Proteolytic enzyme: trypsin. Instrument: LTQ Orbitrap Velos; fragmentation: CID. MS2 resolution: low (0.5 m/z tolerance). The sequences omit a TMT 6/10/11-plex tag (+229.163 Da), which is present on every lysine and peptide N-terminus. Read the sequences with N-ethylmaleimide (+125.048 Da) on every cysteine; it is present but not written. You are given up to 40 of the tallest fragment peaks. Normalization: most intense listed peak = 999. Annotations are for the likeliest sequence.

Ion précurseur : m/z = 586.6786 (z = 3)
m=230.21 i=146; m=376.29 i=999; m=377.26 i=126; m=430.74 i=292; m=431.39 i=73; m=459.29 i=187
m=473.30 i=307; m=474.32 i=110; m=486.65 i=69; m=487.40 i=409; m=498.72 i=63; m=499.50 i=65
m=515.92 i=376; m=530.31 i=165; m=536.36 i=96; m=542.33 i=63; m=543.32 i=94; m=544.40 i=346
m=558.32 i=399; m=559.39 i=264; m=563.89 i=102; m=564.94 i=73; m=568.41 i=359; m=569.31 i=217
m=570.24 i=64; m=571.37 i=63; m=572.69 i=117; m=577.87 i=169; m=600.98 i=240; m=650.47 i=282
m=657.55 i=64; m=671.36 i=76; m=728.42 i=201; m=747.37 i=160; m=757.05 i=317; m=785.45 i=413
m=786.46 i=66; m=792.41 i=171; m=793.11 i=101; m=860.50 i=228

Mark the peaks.
  230.21 y4^2
  430.74 b6^2
  459.29 y4
  487.40 b7^2
  515.92 b8^2
  542.33 y11^2
  544.40 b9^2
  558.32 y5
  600.98 b10^2
  650.47 b11^2
  671.36 y6
  728.42 y7
  747.37 b5
  757.05 b13^2
  785.45 y8
  786.46 y8 isotope
  792.41 b14^2
  860.50 b6

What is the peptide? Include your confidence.
M(ox)DALALLGGLVNVAR - 0.99

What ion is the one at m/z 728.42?
At m/z 728.42: y7, corresponding to the last 7 residues (GLVNVAR), charge 1+.

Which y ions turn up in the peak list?
y4, y5, y6, y7, y8 and y11.